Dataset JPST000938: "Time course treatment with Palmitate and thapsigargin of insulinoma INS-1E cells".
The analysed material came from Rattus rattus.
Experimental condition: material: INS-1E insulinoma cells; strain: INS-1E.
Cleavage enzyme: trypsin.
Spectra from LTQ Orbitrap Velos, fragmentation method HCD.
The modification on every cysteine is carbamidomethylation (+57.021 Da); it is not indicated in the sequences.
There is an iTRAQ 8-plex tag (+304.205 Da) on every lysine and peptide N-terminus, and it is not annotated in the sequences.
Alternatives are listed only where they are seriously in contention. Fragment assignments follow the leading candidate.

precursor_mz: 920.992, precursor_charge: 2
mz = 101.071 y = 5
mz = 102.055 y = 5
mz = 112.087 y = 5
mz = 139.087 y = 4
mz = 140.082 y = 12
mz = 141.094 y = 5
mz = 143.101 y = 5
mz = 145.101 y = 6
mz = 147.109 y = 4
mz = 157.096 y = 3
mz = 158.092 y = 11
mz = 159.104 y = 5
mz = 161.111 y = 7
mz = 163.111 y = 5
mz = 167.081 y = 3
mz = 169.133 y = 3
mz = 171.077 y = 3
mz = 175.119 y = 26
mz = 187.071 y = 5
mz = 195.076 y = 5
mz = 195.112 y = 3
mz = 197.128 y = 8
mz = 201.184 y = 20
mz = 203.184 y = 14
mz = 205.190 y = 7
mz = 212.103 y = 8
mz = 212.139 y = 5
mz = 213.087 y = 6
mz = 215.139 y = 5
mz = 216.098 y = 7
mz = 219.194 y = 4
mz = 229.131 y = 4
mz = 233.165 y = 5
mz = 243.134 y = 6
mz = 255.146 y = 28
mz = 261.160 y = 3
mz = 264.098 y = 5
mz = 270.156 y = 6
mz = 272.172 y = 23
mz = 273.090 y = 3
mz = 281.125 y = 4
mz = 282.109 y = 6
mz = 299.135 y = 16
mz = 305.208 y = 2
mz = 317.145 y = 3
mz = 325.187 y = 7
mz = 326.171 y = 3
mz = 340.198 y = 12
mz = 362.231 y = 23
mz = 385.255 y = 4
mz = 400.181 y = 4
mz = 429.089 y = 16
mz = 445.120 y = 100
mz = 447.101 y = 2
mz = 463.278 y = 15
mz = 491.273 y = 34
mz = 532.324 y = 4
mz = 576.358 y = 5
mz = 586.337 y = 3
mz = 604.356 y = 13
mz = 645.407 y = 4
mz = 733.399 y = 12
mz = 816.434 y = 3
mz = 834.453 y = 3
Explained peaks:
101.071,imm Q
102.055,imm E
112.087,imm R-NH3
158.092,y1-NH3
175.119,y1
255.146,y2-NH3
272.172,y2
299.135,TSQ-H2O internal
305.208,tag ion
317.145,TSQ internal
362.231,b1
385.255,y3
463.278,a2
491.273,b2
532.324,y4
576.358,a3
604.356,b3
645.407,y5
733.399,b4
816.434,b5-H2O
834.453,b5
Possible peptides:
1) GEIETSQM(+15.99)LFIPR - 99%
PTMs: oxidation on M8
Calculated mass: 1839.9707 Da
Bonds covered: 10 of 12
Protein: A-kinase anchor protein SPHKAP (Sphkap, P0C6C0)
Residues the ladder does not order: S6-M8